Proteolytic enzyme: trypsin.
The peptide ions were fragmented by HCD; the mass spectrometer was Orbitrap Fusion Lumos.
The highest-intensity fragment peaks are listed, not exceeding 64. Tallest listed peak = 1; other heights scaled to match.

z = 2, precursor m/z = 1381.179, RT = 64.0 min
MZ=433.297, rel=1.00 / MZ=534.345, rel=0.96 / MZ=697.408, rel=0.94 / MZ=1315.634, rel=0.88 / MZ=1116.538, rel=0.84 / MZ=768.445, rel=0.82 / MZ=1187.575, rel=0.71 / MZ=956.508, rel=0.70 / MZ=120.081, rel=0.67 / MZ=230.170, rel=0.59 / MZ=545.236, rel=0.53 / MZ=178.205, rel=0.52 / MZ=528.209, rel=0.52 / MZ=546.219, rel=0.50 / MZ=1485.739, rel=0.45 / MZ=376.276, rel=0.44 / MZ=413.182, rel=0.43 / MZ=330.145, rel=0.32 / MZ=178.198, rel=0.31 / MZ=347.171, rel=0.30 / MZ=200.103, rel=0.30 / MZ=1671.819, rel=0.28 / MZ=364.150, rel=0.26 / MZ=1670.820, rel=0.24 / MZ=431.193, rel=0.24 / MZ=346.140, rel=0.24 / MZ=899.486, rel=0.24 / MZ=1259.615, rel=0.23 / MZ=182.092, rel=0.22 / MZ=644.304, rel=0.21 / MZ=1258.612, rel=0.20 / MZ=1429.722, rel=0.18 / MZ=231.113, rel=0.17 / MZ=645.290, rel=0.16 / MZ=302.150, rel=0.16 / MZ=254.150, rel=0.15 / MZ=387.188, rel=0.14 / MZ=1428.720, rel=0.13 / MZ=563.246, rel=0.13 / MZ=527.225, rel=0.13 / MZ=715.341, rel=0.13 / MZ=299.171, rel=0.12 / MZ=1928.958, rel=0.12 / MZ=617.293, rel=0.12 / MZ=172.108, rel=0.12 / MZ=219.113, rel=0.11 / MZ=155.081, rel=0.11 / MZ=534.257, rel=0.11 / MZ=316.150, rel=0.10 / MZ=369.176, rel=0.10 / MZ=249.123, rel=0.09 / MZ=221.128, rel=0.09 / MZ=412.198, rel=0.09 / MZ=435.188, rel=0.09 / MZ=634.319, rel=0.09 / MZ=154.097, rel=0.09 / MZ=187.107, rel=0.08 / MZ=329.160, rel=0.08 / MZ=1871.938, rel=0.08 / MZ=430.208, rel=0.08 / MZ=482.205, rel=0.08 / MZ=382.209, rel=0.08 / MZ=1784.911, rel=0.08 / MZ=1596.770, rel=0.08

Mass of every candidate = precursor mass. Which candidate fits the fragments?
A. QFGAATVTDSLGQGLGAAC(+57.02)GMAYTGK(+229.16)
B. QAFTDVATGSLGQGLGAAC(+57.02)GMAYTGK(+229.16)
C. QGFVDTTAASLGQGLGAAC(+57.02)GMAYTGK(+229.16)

B. b and y ions matched: 14 for A, 17 for B and 14 for C.

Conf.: almost certain
Peak assignments: immonium F at 120.081, a2 at 172.108, b2-H2O at 182.092, b2 at 200.103, internal AF at 219.113, internal FT-CO at 221.128, intact tag at 230.170, internal FT-H2O at 231.113, internal FT at 249.123, internal LGQ at 299.171, internal TDV at 316.150, b3-H2O at 329.160, b3-NH3 at 330.145, internal FTD-H2O at 346.140, b3 at 347.171, internal FTD at 364.150, y1 at 376.276, internal TDVA at 387.188, b4-H2O at 430.208, b4-NH3 at 431.193, y2 at 433.297, internal AFTD at 435.188, y3 at 534.345, b5-H2O at 545.236, b5-NH3 at 546.219, b5 at 563.246, b6-H2O at 644.304, b6-NH3 at 645.290, y4 at 697.408, b7-H2O at 715.341, y5 at 768.445, y6 at 899.486, y7 at 956.508, y8 at 1116.538, y9 at 1187.575, y10 at 1258.612, y10 iso1 at 1259.615, y11 at 1315.634, y12 at 1428.720, y12 iso1 at 1429.722, y13 at 1485.739, y14-NH3 at 1596.770, y15 at 1670.820, y15 iso1 at 1671.819